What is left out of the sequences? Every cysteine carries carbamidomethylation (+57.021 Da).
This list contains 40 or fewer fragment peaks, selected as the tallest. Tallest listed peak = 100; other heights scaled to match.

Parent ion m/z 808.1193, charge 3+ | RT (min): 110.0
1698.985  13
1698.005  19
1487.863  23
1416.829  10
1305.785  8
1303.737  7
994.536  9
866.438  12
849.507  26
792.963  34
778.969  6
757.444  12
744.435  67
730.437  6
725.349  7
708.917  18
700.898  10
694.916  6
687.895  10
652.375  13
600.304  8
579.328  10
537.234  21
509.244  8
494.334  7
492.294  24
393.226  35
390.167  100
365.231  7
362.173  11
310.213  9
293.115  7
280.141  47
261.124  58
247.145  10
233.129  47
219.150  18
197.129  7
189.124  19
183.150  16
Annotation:
y2: 189.12
y6: 725.35
b3: 280.14
b4: 393.23
b5: 492.29
b6: 579.33
b9: 866.44
b10: 994.54
b13: 1303.74
b13++: 652.38
b14: 1416.83
b14++: 708.92
b15: 1487.86
b15++: 744.44
b16++: 792.96
b17: 1698.01
b17++: 849.51
a4: 365.23
internal PV: 197.13
internal FV-CO: 219.15
internal PY-CO: 233.13
internal FV: 247.15
internal PY: 261.12
internal YE: 293.12
internal PVL: 310.21
internal PYE: 390.17
internal PVLLA: 494.33
internal PYEF: 537.23
internal PIPYE: 600.30
Proposed peptide: AAHIVSGTEKPVLLAPIPYEFVA
Reliability: near certain, 99%
Chemical formula: C115H180N26O31
Precursor mass error: +2.2 ppm
Bond coverage: 12 of 22
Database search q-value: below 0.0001
Order not shown by the fragments: A1-H3, G7-E9, P11-L13, P18-F21, V22-A23

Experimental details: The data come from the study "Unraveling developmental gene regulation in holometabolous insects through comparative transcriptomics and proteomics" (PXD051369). The specimen is from Bombyx mori. Sample details: material: whole animal; time: pupa, day 3 post-pupation; stage: pupa. The sample was digested using trypsin. Acquired on Orbitrap Exploris 480 with HCD.